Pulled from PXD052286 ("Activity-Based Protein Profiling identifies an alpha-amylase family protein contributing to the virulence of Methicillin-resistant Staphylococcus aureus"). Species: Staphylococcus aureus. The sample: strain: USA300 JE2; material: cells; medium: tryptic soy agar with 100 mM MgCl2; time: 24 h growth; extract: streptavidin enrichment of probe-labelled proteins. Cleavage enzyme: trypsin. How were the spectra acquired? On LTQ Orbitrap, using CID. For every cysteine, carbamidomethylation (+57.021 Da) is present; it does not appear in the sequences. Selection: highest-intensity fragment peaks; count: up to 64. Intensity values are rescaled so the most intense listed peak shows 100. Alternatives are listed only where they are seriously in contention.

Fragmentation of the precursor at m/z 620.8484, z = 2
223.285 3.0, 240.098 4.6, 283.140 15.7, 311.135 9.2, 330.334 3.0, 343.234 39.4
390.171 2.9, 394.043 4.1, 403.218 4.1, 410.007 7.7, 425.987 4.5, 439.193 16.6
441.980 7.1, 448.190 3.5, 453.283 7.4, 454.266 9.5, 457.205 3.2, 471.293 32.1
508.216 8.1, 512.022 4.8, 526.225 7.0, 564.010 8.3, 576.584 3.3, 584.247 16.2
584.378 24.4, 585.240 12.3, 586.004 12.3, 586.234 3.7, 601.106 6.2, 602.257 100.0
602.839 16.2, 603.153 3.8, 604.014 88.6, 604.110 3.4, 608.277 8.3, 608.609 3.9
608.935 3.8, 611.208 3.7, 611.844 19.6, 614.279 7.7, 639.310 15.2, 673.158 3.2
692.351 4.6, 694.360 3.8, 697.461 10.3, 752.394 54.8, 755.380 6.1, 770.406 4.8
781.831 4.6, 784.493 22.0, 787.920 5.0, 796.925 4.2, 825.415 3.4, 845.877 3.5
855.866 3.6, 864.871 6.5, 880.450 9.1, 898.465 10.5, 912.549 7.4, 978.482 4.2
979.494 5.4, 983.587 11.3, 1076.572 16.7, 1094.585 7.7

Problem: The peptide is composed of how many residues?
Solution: The peptide has 11 residues.

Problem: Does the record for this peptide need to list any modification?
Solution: None.

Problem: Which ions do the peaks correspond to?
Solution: 240.10 b2-H2O; 311.14 b3-H2O; 343.23 y3; 439.19 b4-H2O; 453.28 y4-H2O; 454.27 y4-NH3; 457.21 b4; 471.29 y4; 526.23 b5-H2O; 584.38 y5; 611.84 precursor-H2O++; 639.31 b6-H2O; 697.46 y6; 752.39 b7-H2O; 770.41 b7; 784.49 y7; 880.45 b8-H2O; 898.47 b8; 912.55 y8; 978.48 b9-NH3; 983.59 y9; 1076.57 b10-H2O; 1094.59 b10

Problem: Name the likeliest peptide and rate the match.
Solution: EQAQSLIQPVK
Estimated confidence: confident, 99%

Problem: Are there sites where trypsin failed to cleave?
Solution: Zero missed sites.

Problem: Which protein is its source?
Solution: Putative competence-damage inducible protein (cinA, A0AB74Q1G9), residues 227 to 237; number of other genes with the same peptide: 5.

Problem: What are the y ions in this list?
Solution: y3, y4, y5, y6, y7, y8 and y9.

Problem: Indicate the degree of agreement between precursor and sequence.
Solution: With a calculated m/z of 620.8484, the error comes to 0.0 ppm.